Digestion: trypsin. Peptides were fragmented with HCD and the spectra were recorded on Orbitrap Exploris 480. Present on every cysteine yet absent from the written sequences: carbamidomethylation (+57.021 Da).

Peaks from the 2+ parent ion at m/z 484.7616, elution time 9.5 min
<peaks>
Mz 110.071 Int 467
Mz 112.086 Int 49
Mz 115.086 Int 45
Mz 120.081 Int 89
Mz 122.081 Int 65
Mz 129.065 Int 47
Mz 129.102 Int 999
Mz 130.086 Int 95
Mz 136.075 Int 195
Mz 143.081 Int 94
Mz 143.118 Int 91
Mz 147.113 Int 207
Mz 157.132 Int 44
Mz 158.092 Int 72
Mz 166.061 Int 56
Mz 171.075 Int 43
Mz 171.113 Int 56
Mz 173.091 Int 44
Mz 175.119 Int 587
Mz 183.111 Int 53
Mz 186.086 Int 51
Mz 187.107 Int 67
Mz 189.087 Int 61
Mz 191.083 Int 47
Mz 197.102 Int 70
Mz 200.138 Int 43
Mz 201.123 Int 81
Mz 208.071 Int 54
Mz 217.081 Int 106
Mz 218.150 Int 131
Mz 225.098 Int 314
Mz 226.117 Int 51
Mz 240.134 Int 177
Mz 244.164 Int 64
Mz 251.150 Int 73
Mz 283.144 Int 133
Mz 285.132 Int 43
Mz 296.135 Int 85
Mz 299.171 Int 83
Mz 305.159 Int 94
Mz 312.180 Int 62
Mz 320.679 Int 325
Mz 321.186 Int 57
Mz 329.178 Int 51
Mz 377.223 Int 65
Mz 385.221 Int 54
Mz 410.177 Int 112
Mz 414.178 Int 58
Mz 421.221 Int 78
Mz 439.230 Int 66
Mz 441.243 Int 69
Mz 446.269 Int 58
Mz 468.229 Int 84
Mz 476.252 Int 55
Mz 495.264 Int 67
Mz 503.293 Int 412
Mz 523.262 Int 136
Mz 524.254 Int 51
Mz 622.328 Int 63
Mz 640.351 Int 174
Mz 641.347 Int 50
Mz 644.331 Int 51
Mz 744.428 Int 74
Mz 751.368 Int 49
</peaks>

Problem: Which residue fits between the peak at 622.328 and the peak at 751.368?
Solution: The separation is 129.040, consistent with glutamate (E) at residue mass 129.043.

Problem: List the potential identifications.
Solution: SHANIVEKA
Match probability: 99%

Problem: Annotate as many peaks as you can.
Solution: y2 +KA 218.150 | y4 +VE 446.269 | y7 +ANI 744.428 | y8++ +H 441.243 | b2 +SH 225.098 | b3 +A 296.135 | b4 +N 410.177 | b5 +I 523.262 | b6 +V 622.328 | b7 +E 751.368 | y2-H2O 200.138 | y2-NH3 201.123 | y3-H2O 329.178 | a2 197.102 | a5 495.264 | prec-NH3++ 476.252 | internal-ANI 299.171 | Imm-H 110.071